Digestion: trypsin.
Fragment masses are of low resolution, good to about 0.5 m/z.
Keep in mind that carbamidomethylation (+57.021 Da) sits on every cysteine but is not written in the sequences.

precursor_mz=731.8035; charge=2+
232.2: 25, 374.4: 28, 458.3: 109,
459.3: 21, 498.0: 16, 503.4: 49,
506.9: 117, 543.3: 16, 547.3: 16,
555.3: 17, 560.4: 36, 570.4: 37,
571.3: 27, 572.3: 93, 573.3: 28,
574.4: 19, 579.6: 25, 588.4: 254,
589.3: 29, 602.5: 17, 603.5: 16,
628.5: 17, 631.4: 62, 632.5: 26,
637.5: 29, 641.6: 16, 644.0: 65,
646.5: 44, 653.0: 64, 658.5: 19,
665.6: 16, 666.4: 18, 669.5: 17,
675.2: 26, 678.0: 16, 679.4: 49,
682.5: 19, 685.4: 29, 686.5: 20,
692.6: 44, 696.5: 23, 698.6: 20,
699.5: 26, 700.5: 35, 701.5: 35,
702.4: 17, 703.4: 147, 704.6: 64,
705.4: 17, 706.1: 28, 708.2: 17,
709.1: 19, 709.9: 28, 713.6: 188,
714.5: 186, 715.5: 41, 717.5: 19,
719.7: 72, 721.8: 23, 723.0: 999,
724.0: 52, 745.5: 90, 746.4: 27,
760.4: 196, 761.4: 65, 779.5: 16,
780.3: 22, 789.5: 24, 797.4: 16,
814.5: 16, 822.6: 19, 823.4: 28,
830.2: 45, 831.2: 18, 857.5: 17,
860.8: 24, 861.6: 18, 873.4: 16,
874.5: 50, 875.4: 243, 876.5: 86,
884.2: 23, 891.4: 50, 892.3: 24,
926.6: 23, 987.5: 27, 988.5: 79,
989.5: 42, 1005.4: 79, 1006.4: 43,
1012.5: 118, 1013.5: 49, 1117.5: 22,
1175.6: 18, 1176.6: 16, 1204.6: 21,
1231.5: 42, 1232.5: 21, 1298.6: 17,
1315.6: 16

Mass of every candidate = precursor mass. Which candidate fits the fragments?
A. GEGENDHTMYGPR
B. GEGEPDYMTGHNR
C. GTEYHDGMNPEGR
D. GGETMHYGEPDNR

GTEYHDGMNPEGR, labeled C. b and y ions matched to peaks: 4 for A, 2 for B, 15 for C and 3 for D.

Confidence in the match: 0.99
Peaks accounted for: {"723.0": "parent-H2O²⁺", "588.4": "b5 or y10²⁺", "875.4": "y8", "760.4": "y7 or b7", "703.4": "y6 or b6", "1012.5": "y9", "506.9": "y9²⁺", "458.3": "y4", "572.3": "y5", "876.5": "y8 iso1", "988.5": "b9-NH3", "1005.4": "b9", "891.4": "b8", "1013.5": "y9 iso1", "1006.4": "b9 iso1", "1231.5": "b11", "989.5": "b9-NH3 iso1", "570.4": "b5-H2O", "560.4": "a5", "573.3": "y5 iso1", "987.5": "b9-H2O", "232.2": "y2", "892.3": "b8 iso1", "459.3": "y4 iso1", "1232.5": "b11 iso1"}